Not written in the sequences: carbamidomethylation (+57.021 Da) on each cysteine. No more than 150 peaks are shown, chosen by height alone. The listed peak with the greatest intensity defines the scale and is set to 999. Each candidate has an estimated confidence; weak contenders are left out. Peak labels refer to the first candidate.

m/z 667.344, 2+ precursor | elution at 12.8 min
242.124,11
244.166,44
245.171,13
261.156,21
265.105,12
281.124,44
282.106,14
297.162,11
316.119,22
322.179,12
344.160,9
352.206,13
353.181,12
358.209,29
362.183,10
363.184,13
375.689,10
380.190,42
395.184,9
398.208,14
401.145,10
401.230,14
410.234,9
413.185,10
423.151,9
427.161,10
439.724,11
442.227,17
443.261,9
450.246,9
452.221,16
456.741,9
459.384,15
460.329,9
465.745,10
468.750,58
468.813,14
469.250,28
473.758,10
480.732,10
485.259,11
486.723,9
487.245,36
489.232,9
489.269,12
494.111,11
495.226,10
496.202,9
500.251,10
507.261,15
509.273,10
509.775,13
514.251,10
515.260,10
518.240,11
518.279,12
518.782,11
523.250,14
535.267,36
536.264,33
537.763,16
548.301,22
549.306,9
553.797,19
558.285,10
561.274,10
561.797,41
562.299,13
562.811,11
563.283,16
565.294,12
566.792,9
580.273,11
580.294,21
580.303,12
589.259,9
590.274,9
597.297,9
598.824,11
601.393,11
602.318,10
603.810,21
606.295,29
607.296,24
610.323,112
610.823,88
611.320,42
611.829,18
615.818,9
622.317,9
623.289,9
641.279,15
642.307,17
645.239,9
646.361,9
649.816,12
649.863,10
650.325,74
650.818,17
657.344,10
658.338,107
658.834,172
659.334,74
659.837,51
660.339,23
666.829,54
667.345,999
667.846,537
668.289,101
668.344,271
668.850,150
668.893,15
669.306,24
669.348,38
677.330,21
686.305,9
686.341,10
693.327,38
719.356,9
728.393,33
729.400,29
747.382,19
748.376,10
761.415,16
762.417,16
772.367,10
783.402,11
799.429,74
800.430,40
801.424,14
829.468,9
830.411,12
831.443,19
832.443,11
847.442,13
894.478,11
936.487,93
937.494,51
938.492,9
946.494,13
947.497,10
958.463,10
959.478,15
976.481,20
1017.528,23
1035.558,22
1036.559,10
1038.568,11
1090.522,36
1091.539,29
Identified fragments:
244.166  y2
358.209  y3
487.245  y4
657.344  y6
728.393  y7
799.429  y8
936.487  y9
468.750  y9++
1035.558  y10
518.279  y10++
561.797  y11++
610.323  y12++
398.208  b4
535.267  b5
606.295  b6
677.330  b7
847.442  b9
976.481  b10
1090.522  b11
1017.528  y10-H2O
509.273  y10-H2O++
509.775  y10-NH3++
281.124  b3-H2O
282.106  b3-NH3
380.190  b4-H2O
518.240  b5-NH3
830.411  b9-NH3
958.463  b10-H2O
658.338  prec-H2O++
658.834  prec-NH3++
667.345  prec++
245.171  y2 13C
469.250  y9++ 13C
518.782  y10++ 13C
562.299  y11++ 13C
607.296  b6 13C
610.823  y12++ 13C
611.320  y12++ 13C2
659.334  prec-NH3++ 13C
659.837  prec-NH3++ 13C2
660.339  prec-NH3++ 13C3
667.846  prec++ 13C
668.344  prec++ 13C2
668.850  prec++ 13C3
729.400  y7 13C
800.430  y8 13C
937.494  y9 13C
938.492  y9 13C2
1036.559  y10 13C
Proposed peptides:
1. NPSVHAAAVENPK (0.99)
Mods: none | Monoisotopic mass: 1332.6786 Da | Matched intensity: 71% | Observed mass: 1332.673 Da | Stretches of unproven order: A8-V9, P12-K13

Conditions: Sample species: Flavobacterium sp. F52. Recorded for this sample: strain: DSM2064 (UW101); material: whole cells; medium: minimal A medium with xyloglucan. The enzyme used for digestion was trypsin. For these measurements the instrument was Orbitrap Fusion.